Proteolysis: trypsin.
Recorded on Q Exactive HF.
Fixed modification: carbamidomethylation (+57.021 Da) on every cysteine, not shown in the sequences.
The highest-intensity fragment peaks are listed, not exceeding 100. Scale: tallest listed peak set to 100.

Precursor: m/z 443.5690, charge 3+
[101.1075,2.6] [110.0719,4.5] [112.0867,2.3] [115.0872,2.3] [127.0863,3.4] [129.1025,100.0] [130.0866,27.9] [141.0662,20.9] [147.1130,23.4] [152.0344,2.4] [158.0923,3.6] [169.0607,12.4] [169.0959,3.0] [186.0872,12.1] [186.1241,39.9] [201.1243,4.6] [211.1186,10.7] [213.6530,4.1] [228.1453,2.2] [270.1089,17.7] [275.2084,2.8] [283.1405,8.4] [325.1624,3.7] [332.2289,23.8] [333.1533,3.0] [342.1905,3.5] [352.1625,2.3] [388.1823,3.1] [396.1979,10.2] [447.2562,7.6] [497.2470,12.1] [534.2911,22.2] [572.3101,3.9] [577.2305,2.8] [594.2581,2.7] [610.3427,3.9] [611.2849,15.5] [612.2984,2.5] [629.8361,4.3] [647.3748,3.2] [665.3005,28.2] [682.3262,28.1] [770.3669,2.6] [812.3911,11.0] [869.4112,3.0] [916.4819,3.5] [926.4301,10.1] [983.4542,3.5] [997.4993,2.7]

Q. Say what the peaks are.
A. 147.1130 is y1 +K, 275.2084 is y2 +K, 332.2289 is y3 +G, 447.2562 is y4 +D, 534.2911 is y5 +S, 647.3748 is y6 +I, 916.4819 is y9 +PGD, 572.3101 is y11++ +AR, 186.0872 is b2 +AN, 682.3262 is b7, 129.1025 is y1-H2O, 130.0866 is y1-NH3, 169.0607 is b2-NH3, 396.1979 is b4-NH3, 665.3005 is b7-NH3, 333.1533 is b7-NH3++, 158.0923 is a2, 186.1241 is internal-GK, 201.1243 is internal-IS, 228.1453 is internal-AR, 270.1089 is internal-PGD, 342.1905 is internal-NAR, 388.1823 is internal-SDGK, 101.1075 is imm K, 112.0867 is imm R-NH3

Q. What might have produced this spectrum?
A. ANARPGDISDGKK
Certainty: secure

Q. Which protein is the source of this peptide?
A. C-terminal processing peptidase-3. Serine peptidase. MEROPS family S41A (SAMN04488557_3628, A0A1I7NU60, Hyphomicrobium facile), residues 277 to 289; it is shared, with other genes numbering 1.

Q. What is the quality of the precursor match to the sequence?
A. With a calculated m/z of 443.5688, the error comes to +0.6 ppm.